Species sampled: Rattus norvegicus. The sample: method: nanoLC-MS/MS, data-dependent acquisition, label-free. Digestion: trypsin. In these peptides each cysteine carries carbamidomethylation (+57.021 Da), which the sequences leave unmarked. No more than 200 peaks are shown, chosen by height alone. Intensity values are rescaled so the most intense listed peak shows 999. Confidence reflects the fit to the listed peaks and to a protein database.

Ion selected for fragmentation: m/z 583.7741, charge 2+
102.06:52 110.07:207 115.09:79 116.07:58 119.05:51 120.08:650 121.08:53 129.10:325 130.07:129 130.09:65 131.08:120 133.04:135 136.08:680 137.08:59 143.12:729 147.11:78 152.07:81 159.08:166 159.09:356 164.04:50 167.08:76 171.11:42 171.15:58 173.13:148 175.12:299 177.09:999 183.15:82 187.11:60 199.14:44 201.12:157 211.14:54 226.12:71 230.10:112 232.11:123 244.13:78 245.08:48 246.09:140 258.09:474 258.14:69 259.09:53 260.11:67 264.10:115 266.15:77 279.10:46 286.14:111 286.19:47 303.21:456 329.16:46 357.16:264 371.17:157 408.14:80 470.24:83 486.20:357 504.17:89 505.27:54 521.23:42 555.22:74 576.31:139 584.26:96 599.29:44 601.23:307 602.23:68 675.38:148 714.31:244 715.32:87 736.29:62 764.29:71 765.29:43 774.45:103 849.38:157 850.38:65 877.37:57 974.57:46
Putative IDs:
- LPCVEDYLSA (prob. 99%)
Modified residues: only the fixed ones
Molecular formula: C51H79N11O18S
Precursor mass error: +1.0 ppm
Matched intensity: 40%
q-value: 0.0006
Source protein: Albumin (Alb, P02770)
Location: 470-479
Protein's organism: Rattus norvegicus
Neutral mass: 1165.534 Da
Termini: one end was not made by the enzyme
Order not fixed by the main ion series: L1-P2, S9-A10
Labelled peaks: 177.09 -> y2, 136.08 -> imm Y, 486.20 -> internal PCVE, 601.23 -> internal PCVED, 357.16 -> internal PCV, 714.31 -> b6, 159.08 -> y2-18, 371.17 -> b3, 849.38 -> a7, 133.04 -> imm C(cam), 504.17 -> internal CVED, 715.32 -> b6 13C, 470.24 -> b4, 183.15 -> a2, 408.14 -> internal EDY, 764.29 -> internal PCVEDY, 602.23 -> internal PCVED 13C, 850.38 -> a7 13C, 137.08 -> imm Y 13C, 877.37 -> b7, 211.14 -> b2, 102.06 -> imm E, 599.29 -> b5, 765.29 -> internal PCVEDY 13C, 521.23 -> internal EDYL